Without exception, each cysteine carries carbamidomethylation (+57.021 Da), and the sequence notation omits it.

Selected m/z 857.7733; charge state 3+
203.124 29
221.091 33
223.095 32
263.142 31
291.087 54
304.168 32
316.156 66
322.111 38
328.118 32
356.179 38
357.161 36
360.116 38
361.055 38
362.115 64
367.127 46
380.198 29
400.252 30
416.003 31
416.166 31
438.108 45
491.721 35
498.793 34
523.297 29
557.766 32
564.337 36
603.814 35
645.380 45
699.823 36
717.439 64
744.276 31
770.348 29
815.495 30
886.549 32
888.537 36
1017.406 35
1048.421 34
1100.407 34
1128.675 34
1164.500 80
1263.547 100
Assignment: SIGPPDGGDGGAGGSVYIQAVAGLGSLAK, 0.60
Measured neutral mass: 2570.298 Da
Explained peaks: y7 = 645.38 | y9 = 815.50 | y10 = 886.55 | y12++ = 564.34 | y4-H2O = 400.25 | y11-H2O++ = 498.79 | b15-H2O = 1164.50 | b16-H2O = 1263.55

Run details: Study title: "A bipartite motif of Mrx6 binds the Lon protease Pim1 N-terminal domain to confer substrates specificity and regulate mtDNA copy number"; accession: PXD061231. The sample analysed here came from Saccharomyces cerevisiae. Sample conditions: material: mitochondria. Digestion: trypsin. The mass spectrometer used for acquisition was impact II. Fragments with a clear isotope pattern were recalculated as singly charged ions.